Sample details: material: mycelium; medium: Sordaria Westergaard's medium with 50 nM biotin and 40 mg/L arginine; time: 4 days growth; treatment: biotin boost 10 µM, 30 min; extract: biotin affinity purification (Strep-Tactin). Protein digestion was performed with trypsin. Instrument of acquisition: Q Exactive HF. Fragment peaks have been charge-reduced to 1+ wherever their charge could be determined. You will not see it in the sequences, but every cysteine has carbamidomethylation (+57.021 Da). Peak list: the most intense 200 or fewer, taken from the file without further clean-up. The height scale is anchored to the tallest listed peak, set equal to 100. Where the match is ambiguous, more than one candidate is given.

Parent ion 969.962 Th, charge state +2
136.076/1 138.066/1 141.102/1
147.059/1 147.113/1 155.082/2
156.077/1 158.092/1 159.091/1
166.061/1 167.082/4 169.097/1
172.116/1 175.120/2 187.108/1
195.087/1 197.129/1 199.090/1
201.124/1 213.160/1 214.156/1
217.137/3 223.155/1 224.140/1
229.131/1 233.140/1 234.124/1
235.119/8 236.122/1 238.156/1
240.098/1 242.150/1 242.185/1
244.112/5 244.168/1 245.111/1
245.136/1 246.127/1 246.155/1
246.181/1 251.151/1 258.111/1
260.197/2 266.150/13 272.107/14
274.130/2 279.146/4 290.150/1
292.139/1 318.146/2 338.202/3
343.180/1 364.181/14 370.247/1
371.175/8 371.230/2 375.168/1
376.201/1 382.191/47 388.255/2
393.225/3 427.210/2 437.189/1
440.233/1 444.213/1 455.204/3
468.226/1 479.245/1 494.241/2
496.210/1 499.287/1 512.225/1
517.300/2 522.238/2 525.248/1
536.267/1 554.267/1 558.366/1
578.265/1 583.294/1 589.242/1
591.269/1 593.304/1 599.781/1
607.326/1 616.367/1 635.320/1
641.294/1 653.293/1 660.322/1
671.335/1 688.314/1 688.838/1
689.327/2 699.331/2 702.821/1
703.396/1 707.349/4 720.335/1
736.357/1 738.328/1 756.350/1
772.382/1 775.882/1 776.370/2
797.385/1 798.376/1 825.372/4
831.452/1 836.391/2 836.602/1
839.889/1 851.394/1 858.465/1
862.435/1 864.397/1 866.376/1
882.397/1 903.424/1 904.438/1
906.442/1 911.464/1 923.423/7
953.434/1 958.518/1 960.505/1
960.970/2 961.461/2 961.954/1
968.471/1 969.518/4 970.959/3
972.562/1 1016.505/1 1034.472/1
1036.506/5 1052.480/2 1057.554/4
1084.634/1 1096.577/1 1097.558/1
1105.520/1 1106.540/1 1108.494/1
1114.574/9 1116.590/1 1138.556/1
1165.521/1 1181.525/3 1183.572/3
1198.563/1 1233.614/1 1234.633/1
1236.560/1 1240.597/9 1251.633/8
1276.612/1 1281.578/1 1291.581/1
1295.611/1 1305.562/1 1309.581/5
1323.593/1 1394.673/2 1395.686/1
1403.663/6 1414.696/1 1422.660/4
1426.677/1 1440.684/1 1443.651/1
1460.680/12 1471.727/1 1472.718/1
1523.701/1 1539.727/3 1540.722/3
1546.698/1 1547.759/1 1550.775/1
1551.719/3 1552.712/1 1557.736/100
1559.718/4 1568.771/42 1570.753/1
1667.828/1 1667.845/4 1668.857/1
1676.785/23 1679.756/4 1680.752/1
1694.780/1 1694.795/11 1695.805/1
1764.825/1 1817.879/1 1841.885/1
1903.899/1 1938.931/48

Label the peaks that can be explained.
175.120: y1 +R, 246.155: y2 +A, 393.225: y3 +F, 593.304: y5 +AE, 707.349: y6 +N, 836.391: y7 +E, 923.423: y8 +S, 1036.506: y9 +L, 1183.572: y10 +F, 1240.597: y11 +G, 1403.663: y12 +Y, 1460.680: y13 +G, 1557.736: y14 +P, 1694.795: y15 +H, 245.136: b2 +MI, 382.191: b3 +H, 479.245: b4 +P, 536.267: b5 +G, 699.331: b6 +Y, 756.350: b7 +G, 903.424: b8 +F, 1016.505: b9 +L, 1546.698: b14, 158.092: y1-NH3, 229.131: y2-NH3, 376.201: y3-NH3, 1443.651: y13-NH3, 1539.727: y14-H2O, 1676.785: y15-H2O, 364.181: b3-H2O, 217.137: a2, 671.335: a6, 1938.931: parent, 155.082: PG internal, 201.124: LS internal, 223.155: IH-CO internal, 235.119: HP internal, 251.151: IH internal, 292.139: HPG internal, 318.146: PGY internal, 375.168: PGYG internal, 455.204: HPGY internal, 522.238: PGYGF internal, 635.320: PGYGFL internal, 136.076: imm Y, 236.122: HP internal isotope, 1540.722: y14-H2O isotope, 1695.805: y15 isotope

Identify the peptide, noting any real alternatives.
#1 MIHPGYGFLSENAEFAR, high, 99%

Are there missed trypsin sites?
There are none.

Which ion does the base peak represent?
mz=1557.736; ion=y14; description=the last 14 residues (PGYGFLSENAEFAR), charge 1+

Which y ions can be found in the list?
y1, y2, y3, y5, y6, y7, y8, y9, y10, y11, y12, y13, y14 and y15.

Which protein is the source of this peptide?
Pyruvate carboxylase (SMACR_05967, A0A8S8ZUM7), residues 100 to 116.